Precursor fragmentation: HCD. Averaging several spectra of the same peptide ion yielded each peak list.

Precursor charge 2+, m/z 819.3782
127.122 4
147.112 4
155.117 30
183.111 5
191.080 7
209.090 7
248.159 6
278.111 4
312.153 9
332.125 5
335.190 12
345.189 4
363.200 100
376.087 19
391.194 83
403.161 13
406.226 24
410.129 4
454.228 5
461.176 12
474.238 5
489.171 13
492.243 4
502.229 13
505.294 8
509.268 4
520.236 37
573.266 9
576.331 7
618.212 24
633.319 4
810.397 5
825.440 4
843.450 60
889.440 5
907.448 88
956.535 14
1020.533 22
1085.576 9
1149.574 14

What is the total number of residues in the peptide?
Peptide length = 15 residues.

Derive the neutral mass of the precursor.
1636.742 Da, where the mass equals 2 times (m/z − 1.00728).

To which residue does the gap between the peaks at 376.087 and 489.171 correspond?
Gap 113.084: leucine or isoleucine (L/I), residue mass 113.084.

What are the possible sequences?
1. Q(pyro)PS(ph)IELPSM(ox)AVASTK [0.99]

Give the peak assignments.
  147.112 y_1
  191.080 b_2-H2O
  209.090 b_2
  248.159 y_2
  278.111 b_3-H3PO4
  332.125 internal-PSM(ox)
  335.190 y_3
  376.087 b_3
  391.194 b_4-H3PO4
  403.161 internal-PSM(ox)A
  406.226 y_4
  410.129 internal-S(ph)IE
  454.228 y_9++
  461.176 a_4
  489.171 b_4
  502.229 internal-PSM(ox)AV
  505.294 y_5
  520.236 b_5-H3PO4
  573.266 internal-PSM(ox)AVA
  576.331 y_6
  618.212 b_5
  633.319 b_6-H3PO4
  810.397 y_8
  843.450 y_9-CH4SO
  889.440 y_9-H2O
  907.448 y_9
  956.535 y_10-CH4SO
  1020.533 y_10
  1085.576 y_11-CH4SO
  1149.574 y_11

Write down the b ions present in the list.
b2, b3, b4 and b5.

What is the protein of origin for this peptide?
Lymphocyte-specific protein 1 (Lsp1, P19973), residues 241 to 255.